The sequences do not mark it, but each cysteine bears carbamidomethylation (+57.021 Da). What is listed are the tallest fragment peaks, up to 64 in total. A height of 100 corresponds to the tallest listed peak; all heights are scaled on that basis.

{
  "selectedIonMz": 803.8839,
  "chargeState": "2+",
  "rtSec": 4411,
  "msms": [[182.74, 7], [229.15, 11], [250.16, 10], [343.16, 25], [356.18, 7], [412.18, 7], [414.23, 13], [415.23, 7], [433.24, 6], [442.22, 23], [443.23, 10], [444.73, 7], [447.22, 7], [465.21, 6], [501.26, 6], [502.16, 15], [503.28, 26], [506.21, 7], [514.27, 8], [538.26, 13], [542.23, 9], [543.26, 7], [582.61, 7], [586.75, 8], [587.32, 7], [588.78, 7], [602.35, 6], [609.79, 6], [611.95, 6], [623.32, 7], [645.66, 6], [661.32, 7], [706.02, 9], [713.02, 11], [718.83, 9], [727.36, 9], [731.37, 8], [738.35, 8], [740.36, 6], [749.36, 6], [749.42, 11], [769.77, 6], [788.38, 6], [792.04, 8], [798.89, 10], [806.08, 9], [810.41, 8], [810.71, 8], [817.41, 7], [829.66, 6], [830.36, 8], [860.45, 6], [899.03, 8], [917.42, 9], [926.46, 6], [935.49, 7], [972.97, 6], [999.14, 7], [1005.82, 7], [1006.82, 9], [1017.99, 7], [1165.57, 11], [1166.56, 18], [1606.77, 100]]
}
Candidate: AVDGVDDWFVNELK, 0.99
Mods: none | Error: -8.9 ppm | Intensity explained: 36% | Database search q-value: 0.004 | Residues whose order the peaks leave open: A1-V2, N11-K14
Peaks accounted for: b4 343.16 | a5 414.23 | b5 442.22 | y4 503.28 | y5 602.35 | y11^2 661.32 | y12^2 718.83 | y6 749.42 | y7 935.49 | y9 1165.57 | parent 1606.77

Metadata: The proteins were cleaved with trypsin.